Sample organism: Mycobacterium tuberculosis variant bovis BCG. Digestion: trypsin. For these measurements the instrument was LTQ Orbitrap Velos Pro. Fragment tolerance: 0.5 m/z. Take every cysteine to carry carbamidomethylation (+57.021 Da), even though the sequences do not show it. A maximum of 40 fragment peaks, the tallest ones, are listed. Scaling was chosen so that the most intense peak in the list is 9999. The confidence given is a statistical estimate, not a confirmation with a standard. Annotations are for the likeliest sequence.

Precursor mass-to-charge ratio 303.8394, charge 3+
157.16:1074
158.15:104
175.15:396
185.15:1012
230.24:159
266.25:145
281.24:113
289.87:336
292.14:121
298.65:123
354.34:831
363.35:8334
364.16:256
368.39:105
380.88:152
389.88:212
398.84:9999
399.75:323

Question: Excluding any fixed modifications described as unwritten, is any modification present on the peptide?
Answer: Negative.

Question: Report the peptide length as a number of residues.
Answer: It contains 8 residues.

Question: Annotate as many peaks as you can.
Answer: y7++ = 398.84, y6++ = 363.35, a2 or y1-H2O = 157.16, b2 = 185.15, y6-H2O++ = 354.34, y1 = 175.15, y7-H2O++ = 389.88

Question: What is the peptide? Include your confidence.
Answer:
1. LAEHAGRR - high

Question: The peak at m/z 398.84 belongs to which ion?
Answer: Peak m/z 398.84 -> y7++: the last 7 residues (AEHAGRR), charge 2+.